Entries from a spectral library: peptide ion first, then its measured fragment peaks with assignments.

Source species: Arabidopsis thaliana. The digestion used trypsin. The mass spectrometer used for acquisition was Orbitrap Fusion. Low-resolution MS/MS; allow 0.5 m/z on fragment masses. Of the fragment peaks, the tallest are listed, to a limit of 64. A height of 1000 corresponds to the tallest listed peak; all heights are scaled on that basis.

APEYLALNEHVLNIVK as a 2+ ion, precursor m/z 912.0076
129.2 ... 199 = y1-H2O; 147.1 ... 278 = y1; 169.2 ... 245 = b2; 175.2 ... 218;
227.1 ... 243; 244.2 ... 143; 246.2 ... 387 = y2; 298.2 ... 375 = b3;
312.2 ... 144; 359.2 ... 174 = y3; 390.3 ... 271; 433.2 ... 246 = a4;
461.3 ... 466 = b4; 473.4 ... 320 = y4; 546.4 ... 401 = a5; 547.3 ... 155;
574.3 ... 466 = b5; 575.3 ... 247; 586.5 ... 255 = y5; 587.5 ... 166;
625.5 ... 161 = y11(2+); 645.4 ... 464 = b6; 646.4 ... 184 = b6 M+1; 676.6 ... 198;
682.1 ... 264 = y12(2+); 685.5 ... 190 = y6; 714.6 ... 253; 733.2 ... 547 = b13(2+);
758.5 ... 237 = b7; 763.6 ... 337 = y13(2+); 775.7 ... 181; 789.7 ... 362 = b14(2+);
822.6 ... 270 = y7; 828.6 ... 170; 876.8 ... 543 = y15(2+); 877.7 ... 193;
892.5 ... 181; 894.8 ... 422; 901.0 ... 261; 902.9 ... 224 = precursor-H2O(2+);
903.7 ... 972; 904.6 ... 247; 1033.5 ... 296; 1037.8 ... 460;
1065.6 ... 633 = y9; 1066.6 ... 350 = y9 M+1; 1067.6 ... 202; 1088.3 ... 414;
1138.8 ... 329; 1167.5 ... 255; 1178.7 ... 630 = y10; 1179.7 ... 453 = y10 M+1;
1237.7 ... 143 = b11; 1238.7 ... 150; 1249.8 ... 1000 = y11; 1250.8 ... 706 = y11 M+1;
1251.7 ... 246; 1314.8 ... 213; 1315.7 ... 160; 1350.8 ... 183 = b12;
1351.8 ... 166 = b12 M+1; 1362.9 ... 385 = y12; 1363.9 ... 315 = y12 M+1; 1449.9 ... 161
Chance of being right: 0.99

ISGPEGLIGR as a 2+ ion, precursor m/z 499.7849
120.3 ... 392; 129.3 ... 303; 136.2 ... 572; 159.2 ... 374;
173.3 ... 394 = a2; 175.3 ... 293 = y1; 201.2 ... 413 = b2; 202.2 ... 346;
216.3 ... 587; 283.2 ... 539; 284.5 ... 609; 285.3 ... 237;
345.4 ... 290 = y3; 371.4 ... 999 = y7(2+); 373.3 ... 487; 391.6 ... 187;
392.5 ... 581; 399.9 ... 572 = y8(2+); 481.3 ... 367; 482.3 ... 333;
485.3 ... 252; 490.5 ... 275; 491.4 ... 298; 515.4 ... 501 = y5;
524.3 ... 230; 526.5 ... 153; 567.5 ... 166; 623.4 ... 162;
626.5 ... 133 = y6-H2O or a7; 644.4 ... 271 = y6; 687.4 ... 876; 688.4 ... 328;
699.5 ... 169; 700.5 ... 361; 701.4 ... 177; 729.4 ... 147;
741.4 ... 262 = y7; 798.5 ... 752 = y8; 799.5 ... 306 = y8 M+1; 831.5 ... 170;
850.4 ... 169; 851.5 ... 123; 867.5 ... 113 = y9-H2O; 885.5 ... 1000 = y9;
886.5 ... 422 = y9 M+1; 910.2 ... 34; 911.5 ... 27; 931.7 ... 19;
956.6 ... 18; 967.8 ... 25; 968.7 ... 30
Chance of being right: 0.99

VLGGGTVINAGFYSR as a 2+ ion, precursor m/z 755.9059
129.3 ... 439; 136.2 ... 959 = immonium Y; 147.2 ... 310; 173.2 ... 286;
175.3 ... 508 = y1; 185.3 ... 918 = a2; 201.3 ... 459; 213.3 ... 385 = b2;
228.3 ... 383; 244.2 ... 969; 249.2 ... 424; 272.4 ... 352;
313.4 ... 231; 330.6 ... 214; 341.4 ... 353; 354.3 ... 243;
383.3 ... 284; 399.3 ... 403; 429.4 ... 241; 440.4 ... 262;
467.5 ... 367; 470.3 ... 240; 490.4 ... 323; 498.5 ... 293;
539.5 ... 388; 540.5 ... 273; 554.8 ... 273; 560.7 ... 922;
561.4 ... 314; 587.5 ... 257; 615.4 ... 550; 618.5 ... 399;
649.6 ... 477; 660.5 ... 449; 663.1 ... 815; 663.9 ... 630;
700.5 ... 461 = y6; 733.5 ... 572; 746.7 ... 534; 747.5 ... 647;
814.5 ... 753 = y7; 815.5 ... 386 = y7 M+1; 827.7 ... 440; 841.1 ... 463;
891.9 ... 672; 892.7 ... 472; 927.6 ... 1000 = y8; 928.6 ... 501 = y8 M+1;
948.3 ... 689; 949.2 ... 407; 993.8 ... 398; 994.6 ... 523;
1004.8 ... 315; 1012.7 ... 431; 1026.6 ... 498 = y9; 1027.6 ... 303 = y9 M+1;
1055.8 ... 285; 1088.6 ... 319; 1127.7 ... 239 = y10; 1176.7 ... 281;
1184.7 ... 219 = y11; 1281.8 ... 197 = y13-NH3; 1298.7 ... 932 = y13; 1299.8 ... 603 = y13 M+1
Chance of being right: 0.99

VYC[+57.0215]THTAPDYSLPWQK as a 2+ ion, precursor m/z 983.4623
129.2 ... 151 = y1-H2O; 136.1 ... 115 = immonium Y; 147.2 ... 158 = y1; 180.1 ... 296;
181.2 ... 96; 211.2 ... 112; 244.2 ... 192; 258.2 ... 109 = y2-NH3;
261.2 ... 109; 263.2 ... 114 = b2; 275.2 ... 176 = y2; 310.3 ... 100;
360.2 ... 138; 377.3 ... 164; 390.3 ... 112; 412.3 ... 172;
489.5 ... 101; 531.8 ... 398; 532.7 ... 179; 540.4 ... 100 = y4-H2O;
541.4 ... 140 = y4-NH3; 558.4 ... 803 = y4; 559.4 ... 182 = y4 M+1; 618.4 ... 85;
619.3 ... 86; 633.3 ... 161 = a5; 634.3 ... 94; 661.3 ... 107 = b5;
671.4 ... 94 = y5; 721.8 ... 129; 746.7 ... 130; 753.5 ... 274 = b13(2+);
754.5 ... 177; 762.4 ... 191 = b6; 763.4 ... 135; 815.5 ... 248 = b7-H2O;
833.4 ... 266 = b7; 852.6 ... 476 = y14(2+); 870.6 ... 222; 880.5 ... 236;
889.7 ... 414; 930.7 ... 193; 944.4 ... 220; 965.5 ... 296;
974.8 ... 1000 = precursor-H2O(2+); 1044.6 ... 139; 1062.8 ... 924; 1063.8 ... 537;
1064.8 ... 264; 1065.9 ... 134; 1078.7 ... 112; 1133.7 ... 464 = y9;
1134.7 ... 350 = y9 M+1; 1204.8 ... 203 = y10; 1205.9 ... 182 = y10 M+1; 1238.0 ... 89;
1305.8 ... 308 = y11; 1306.8 ... 163 = y11 M+1; 1346.8 ... 93; 1390.8 ... 188 = b12-H2O;
1391.8 ... 201; 1408.7 ... 345 = b12; 1409.7 ... 316 = b12 M+1; 1411.8 ... 154
Chance of being right: 0.99

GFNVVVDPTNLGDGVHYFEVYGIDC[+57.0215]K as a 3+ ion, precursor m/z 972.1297
177.1 ... 67 = a2; 186.2 ... 81; 199.2 ... 28; 205.1 ... 88 = b2;
214.2 ... 50; 291.2 ... 31 = a3; 307.2 ... 179 = y2; 313.2 ... 60;
319.1 ... 353 = b3; 320.2 ... 81; 373.2 ... 63; 390.3 ... 211 = a4;
418.3 ... 369 = b4; 419.3 ... 94 = b4 M+1; 422.1 ... 76 = y3; 472.3 ... 134;
473.3 ... 46; 489.4 ... 82 = a5; 500.3 ... 90 = b5-NH3; 517.3 ... 181 = b5;
518.3 ... 72; 592.4 ... 52 = y5; 598.4 ... 51 = b6-H2O; 599.5 ... 48;
616.4 ... 75 = b6; 617.4 ... 35 = b6 M+1; 630.6 ... 29; 679.5 ... 66;
714.5 ... 37 = b7-NH3; 723.4 ... 34; 755.4 ... 80 = y6; 794.2 ... 38;
812.6 ... 35; 851.2 ... 27; 854.5 ... 33 = y7; 855.4 ... 29;
880.1 ... 38 = y15(2+); 936.6 ... 44 = y16(2+); 966.8 ... 65; 983.4 ... 54 = y8;
993.8 ... 45; 1083.9 ... 62; 1084.8 ... 45; 1088.6 ... 47;
1089.8 ... 41; 1092.9 ... 1000 = y19(2+); 1093.8 ... 505; 1141.8 ... 85 = y20-NH3(2+);
1150.4 ... 543 = y20(2+); 1151.1 ... 233; 1151.7 ... 75; 1190.9 ... 59;
1199.9 ... 739 = y21(2+); 1200.6 ... 357; 1201.3 ... 170; 1249.5 ... 584 = y22(2+);
1250.3 ... 379; 1251.5 ... 67; 1299.0 ... 80; 1427.9 ... 51;
1430.8 ... 68 = y11; 1431.8 ... 43 = y11 M+1; 1586.8 ... 36 = y13; 1587.9 ... 39 = y13 M+1
Chance of being right: 0.99